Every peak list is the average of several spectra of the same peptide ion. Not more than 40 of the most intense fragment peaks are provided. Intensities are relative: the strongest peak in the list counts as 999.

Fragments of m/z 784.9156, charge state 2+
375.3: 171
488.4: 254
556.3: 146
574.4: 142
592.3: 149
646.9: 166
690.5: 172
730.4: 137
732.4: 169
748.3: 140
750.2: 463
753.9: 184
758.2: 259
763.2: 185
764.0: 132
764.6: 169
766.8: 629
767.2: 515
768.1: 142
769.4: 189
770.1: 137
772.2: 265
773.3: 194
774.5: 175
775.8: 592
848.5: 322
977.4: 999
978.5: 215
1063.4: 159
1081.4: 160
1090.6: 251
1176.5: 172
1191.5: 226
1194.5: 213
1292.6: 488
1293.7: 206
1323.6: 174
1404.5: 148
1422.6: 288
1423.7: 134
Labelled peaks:
y3+	375.3
y4+	488.4
b5-H2O+	574.4
b5+	592.3
y11++	646.9
p-H2O++	775.8
y7+	848.5
y8+	977.4
y8+ 13C	978.5
b9-H2O+	1063.4
b9+	1081.4
y9+	1090.6
b10-H2O+	1176.5
y10+	1191.5
b10+	1194.5
y11+	1292.6
y11+ 13C	1293.7
b11+	1323.6
b12+	1422.6
b12+ 13C	1423.7
Peptide: YITTLEC(cam)TVLEVK
P(correct): 99%
Modified residues: carbamidomethylation on C7; Chemical formula: C70H117N15O23S; Theoretical neutral mass: 1567.8167 Da; Matched intensity: 55%; Bond coverage: 9 of 12; Protein match: Eukaryotic translation initiation factor 5B (SPAC56F8.03, Q10251); Species: Schizosaccharomyces pombe

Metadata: The sample was obtained from Schizosaccharomyces pombe. Fragmentation type: CID. MS2 resolution: low (0.5 m/z tolerance).